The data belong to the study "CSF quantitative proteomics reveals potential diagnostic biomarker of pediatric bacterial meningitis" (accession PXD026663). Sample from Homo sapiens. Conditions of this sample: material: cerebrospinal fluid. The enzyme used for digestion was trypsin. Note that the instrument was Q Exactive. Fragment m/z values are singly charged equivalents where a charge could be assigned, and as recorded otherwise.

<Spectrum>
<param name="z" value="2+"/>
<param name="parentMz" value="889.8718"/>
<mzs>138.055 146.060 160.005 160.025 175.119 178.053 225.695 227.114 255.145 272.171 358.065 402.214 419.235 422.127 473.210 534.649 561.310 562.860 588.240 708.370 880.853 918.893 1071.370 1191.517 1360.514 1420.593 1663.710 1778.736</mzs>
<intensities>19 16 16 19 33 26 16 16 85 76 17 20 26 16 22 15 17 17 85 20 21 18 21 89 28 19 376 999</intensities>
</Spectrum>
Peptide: DSRNDYC(cam)C(cam)FAAFPR (prob. 0.99)
Modified residues: carbamidomethylation on C7 and carbamidomethylation on C8
Molecular formula: C75H107N23O24S2
Precursor error: -0.6 ppm
Explained intensity: 90%
Cleavages seen: 9 of 13
Organism: Homo sapiens
Observed mass: 1777.729 Da
Stretches of unproven order: S2-R3, Y6-C8
Peaks accounted for: prec (1778.74) | y(13) (1663.71) | y(9) (1191.52) | y(2)-NH3 (255.15) | b(5) (588.24) | y(2) (272.17) | y(1) (175.12) | b(11) (1360.51) | y(3) (419.24) | b(4) (473.21) | b(8) (1071.37) | prec-H2O^2+ (880.85) | y(6) (708.37) | y(3)-NH3 (402.21) | y(11) (1420.59) | y(5) (561.31)